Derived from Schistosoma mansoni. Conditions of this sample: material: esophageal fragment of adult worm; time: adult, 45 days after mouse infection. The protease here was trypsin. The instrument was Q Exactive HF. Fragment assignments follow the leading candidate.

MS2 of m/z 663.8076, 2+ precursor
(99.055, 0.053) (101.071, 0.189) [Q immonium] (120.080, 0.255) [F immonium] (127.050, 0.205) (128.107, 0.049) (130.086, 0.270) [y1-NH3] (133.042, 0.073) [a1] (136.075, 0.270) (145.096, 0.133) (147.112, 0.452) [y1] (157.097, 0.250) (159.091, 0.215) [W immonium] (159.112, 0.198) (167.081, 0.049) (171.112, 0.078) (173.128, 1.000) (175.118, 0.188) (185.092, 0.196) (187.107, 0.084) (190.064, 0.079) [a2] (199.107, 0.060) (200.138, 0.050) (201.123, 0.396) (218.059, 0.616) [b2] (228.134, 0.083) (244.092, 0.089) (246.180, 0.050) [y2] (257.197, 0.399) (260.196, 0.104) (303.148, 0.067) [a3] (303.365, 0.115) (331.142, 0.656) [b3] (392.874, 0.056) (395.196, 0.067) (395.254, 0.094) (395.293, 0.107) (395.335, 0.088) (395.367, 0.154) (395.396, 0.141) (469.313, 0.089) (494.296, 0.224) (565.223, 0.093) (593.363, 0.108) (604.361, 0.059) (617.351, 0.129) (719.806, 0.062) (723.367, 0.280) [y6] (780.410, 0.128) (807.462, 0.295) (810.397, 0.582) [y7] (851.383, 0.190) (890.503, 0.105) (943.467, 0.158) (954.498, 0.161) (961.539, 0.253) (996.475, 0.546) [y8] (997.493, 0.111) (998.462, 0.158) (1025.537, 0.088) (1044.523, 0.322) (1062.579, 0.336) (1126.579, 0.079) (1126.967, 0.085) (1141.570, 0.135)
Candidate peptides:
1) C[+57.0215]GLWSSDQFVK - confident, 99%
Modified residues: carbamidomethylation on C1; Precursor mass error: -5.1 ppm; Matched intensity: 35%; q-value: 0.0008; Precursor neutral mass: 1325.601 Da
Likely also present: TVTAM[+15.9949]DVVYALK (2+, m/z 663.85): b2 201.123, y2 260.196, y4 494.296, y5 593.363, y7 807.462, y8 954.498, y9 1025.537, y10 1126.579